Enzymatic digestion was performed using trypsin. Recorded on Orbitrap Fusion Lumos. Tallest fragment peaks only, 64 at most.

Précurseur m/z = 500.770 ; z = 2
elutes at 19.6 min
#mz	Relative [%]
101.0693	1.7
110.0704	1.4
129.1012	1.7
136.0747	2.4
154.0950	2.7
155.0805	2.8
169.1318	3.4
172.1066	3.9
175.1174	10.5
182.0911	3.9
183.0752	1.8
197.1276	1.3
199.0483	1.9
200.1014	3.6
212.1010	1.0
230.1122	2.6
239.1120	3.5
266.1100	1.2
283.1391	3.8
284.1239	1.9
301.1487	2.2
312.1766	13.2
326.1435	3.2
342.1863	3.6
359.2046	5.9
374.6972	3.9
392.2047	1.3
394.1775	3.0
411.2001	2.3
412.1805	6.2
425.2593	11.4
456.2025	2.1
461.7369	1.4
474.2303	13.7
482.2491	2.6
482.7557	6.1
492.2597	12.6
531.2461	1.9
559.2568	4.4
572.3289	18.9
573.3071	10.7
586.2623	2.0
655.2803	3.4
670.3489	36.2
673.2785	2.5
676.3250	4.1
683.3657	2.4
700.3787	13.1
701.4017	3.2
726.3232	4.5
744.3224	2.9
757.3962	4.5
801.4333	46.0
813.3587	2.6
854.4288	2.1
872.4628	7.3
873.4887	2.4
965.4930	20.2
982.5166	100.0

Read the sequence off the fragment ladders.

A neutral mass of 999.525 Da follows from the precursor at m/z 500.770 with charge 2+.

y series, C-terminal residue first, counted from water plus a proton (19.018):
y1 175.1174: +156.0996 = R
y2 312.1766: +137.0592 = H
y3 425.2593: +113.0827 = L/I
y4 572.3289: +147.0696 = F
y5 700.3787: +128.0498 = Q
y6 801.4333: +101.0546 = T
y7 872.4628: +71.0295 = A
Taking the last y ion from MH+ leaves 128.07 = Q

From a start of one proton (1.007), the b ions read from the N-terminal end:
b2 200.1014: +199.0941 = a mass that would fit A + Q
b3 301.1487: +101.0473 = T

For the matched peptide, QATQFIHR, the calculated mass is 999.525 Da. The steps do not tell L from I, so the letters chosen there are not shown by the ladders.

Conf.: almost certain
Fragment matches:
y1 175.1174
y2 312.1766
y3 425.2593
y4 572.3289
y5 700.3787
y6 801.4333
y7 872.4628
b2 200.1014
b3 301.1487
y5-17 683.3657
y5-17(2+) 342.1863
b2-18 182.0911
b2-17 183.0752
b3-18 283.1391
b3-17 284.1239
b4-18 411.2001
b4-17 412.1805
b5-17 559.2568
a1 101.0693
a2 172.1066
precursor-17(2+) 492.2597
imm. H 110.0704
Likely also present: THSPYSASPVDSPR (3+, m/z 500.91): b2 239.1120, b3 326.1435, y4 474.2303, b5 586.2623, y6 670.3489, b7 744.3224